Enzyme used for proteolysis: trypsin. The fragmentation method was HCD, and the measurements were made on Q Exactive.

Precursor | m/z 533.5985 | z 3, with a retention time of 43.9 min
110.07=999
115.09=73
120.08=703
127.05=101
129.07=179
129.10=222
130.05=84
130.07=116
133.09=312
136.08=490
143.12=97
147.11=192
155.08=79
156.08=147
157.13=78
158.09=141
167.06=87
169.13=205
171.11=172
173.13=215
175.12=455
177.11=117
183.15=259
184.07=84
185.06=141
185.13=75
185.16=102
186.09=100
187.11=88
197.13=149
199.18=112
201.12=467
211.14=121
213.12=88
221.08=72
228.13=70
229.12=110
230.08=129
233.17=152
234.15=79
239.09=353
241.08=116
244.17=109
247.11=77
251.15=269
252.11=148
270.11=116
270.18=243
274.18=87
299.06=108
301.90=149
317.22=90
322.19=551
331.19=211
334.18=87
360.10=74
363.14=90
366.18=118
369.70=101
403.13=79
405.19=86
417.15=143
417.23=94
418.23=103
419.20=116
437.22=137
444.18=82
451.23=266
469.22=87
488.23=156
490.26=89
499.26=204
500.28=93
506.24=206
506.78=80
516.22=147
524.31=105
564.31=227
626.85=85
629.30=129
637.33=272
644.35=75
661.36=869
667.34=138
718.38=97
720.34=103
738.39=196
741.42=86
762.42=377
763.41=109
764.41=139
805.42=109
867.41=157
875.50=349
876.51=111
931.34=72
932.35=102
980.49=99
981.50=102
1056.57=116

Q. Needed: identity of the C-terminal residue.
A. That is arginine (R).

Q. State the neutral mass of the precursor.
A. In daltons, 1597.774, from (m/z − 1.00728) × 3.

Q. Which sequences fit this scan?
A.
1. NDEDLHLTPIEFR (confidence 0.99)

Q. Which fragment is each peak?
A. {"175.12": "y1", "322.19": "y2", "451.23": "y3", "564.31": "y4", "661.36": "y5", "331.19": "y5^2", "875.50": "y7", "506.78": "y8^2", "230.08": "b2", "158.09": "y1-NH3", "360.10": "int DED", "366.18": "int DLH", "110.07": "Imm-H", "120.08": "Imm-F"}

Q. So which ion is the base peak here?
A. What appears at m/z 110.07 is Imm-H, namely the immonium ion of histidine.

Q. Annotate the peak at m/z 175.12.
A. m/z 175.12 is identified as y1, representing the last residue (R), charge 1+.

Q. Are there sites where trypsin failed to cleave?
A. No.